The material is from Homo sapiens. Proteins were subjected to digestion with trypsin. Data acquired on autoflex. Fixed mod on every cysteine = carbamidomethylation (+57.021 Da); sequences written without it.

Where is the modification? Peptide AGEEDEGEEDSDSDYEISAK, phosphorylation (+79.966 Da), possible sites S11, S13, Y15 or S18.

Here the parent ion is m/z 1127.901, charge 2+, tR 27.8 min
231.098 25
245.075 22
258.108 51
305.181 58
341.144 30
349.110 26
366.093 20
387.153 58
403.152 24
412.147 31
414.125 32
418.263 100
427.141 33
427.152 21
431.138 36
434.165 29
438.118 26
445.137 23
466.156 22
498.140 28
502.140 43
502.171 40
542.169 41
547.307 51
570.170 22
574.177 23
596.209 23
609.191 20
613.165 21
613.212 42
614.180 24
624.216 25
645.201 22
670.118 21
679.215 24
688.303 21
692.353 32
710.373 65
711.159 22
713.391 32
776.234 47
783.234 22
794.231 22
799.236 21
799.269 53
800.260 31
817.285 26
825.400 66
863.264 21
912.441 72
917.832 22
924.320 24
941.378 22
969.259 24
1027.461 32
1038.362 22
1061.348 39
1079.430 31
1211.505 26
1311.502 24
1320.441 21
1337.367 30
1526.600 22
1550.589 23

Site: S11. Peptide: AGEEDEGEEDS(+79.97)DSDYEISAK. y8 at 912.441 and y9 at 1027.461 can be matched with the modification on S11, but not with it on S13. Modification at S11 explains y6 at 710.373, y7 at 825.400 and y8 at 912.441; modification at Y15 does not. Judged by y4 at 418.263, y7 at 825.400 and y8 at 912.441, the fit is to S11 and not to S18.

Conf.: firm, 99%
Interpreted peaks: {"418.263": "y4", "912.441": "y8", "825.400": "y7", "710.373": "y6", "305.181": "y3", "387.153": "b4", "799.269": "b8-H2O", "258.108": "b3", "547.307": "y5", "613.212": "b6-H2O", "502.171": "b5", "1061.348": "b10", "431.138": "int. GEED", "1027.461": "y9", "692.353": "y6-H2O", "817.285": "b8", "1211.505": "y11-H3PO4", "245.075": "int. ED", "1526.600": "y14-H3PO4"}